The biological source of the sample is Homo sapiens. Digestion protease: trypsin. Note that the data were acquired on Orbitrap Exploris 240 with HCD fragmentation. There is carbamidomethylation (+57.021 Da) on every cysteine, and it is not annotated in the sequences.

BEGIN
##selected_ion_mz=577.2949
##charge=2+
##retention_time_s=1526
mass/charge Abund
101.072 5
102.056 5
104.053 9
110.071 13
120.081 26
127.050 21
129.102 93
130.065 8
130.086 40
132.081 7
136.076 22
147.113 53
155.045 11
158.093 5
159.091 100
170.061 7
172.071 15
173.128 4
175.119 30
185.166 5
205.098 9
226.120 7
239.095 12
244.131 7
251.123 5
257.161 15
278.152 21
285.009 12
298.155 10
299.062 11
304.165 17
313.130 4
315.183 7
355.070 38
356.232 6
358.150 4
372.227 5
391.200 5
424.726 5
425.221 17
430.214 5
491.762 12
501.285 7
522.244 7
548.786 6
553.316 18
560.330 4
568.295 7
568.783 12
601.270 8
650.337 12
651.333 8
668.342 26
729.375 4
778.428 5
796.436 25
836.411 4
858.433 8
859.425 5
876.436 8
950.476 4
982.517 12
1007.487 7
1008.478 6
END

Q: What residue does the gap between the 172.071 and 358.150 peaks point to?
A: That is a gap of 186.079, so it matches tryptophan (W) (residue mass 186.079).

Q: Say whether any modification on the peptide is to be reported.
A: None.

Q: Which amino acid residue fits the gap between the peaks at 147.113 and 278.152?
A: The distance between the peaks is 131.039, which fits the residue mass of methionine (M), 131.040.

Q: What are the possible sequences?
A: GNWKDKFMK (prob. 0.99)

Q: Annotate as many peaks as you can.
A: 104.05 is imm. M; 120.08 is imm. F; 129.10 is y1-H2O; 130.09 is y1-NH3; 147.11 is y1; 155.05 is b2-NH3; 159.09 is imm. W; 172.07 is b2; 244.13 is int KD; 278.15 is y2; 315.18 is int WK; 358.15 is b3; 391.20 is int DKF; 425.22 is y3; 491.76 is y7²⁺; 548.79 is y8²⁺; 553.32 is y4; 568.78 is p-NH3²⁺; 601.27 is b5; 650.34 is y5-H2O; 668.34 is y5; 778.43 is y6-H2O; 796.44 is y6; 876.44 is b7; 982.52 is y7

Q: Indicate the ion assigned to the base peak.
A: Peak m/z 159.091 -> imm. W: the immonium ion of tryptophan.

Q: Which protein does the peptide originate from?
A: Leukocyte elastase inhibitor (SERPINB1, P30740), residues 169 to 177.

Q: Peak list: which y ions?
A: y1, y2, y3, y4, y5, y6, y7 and y8.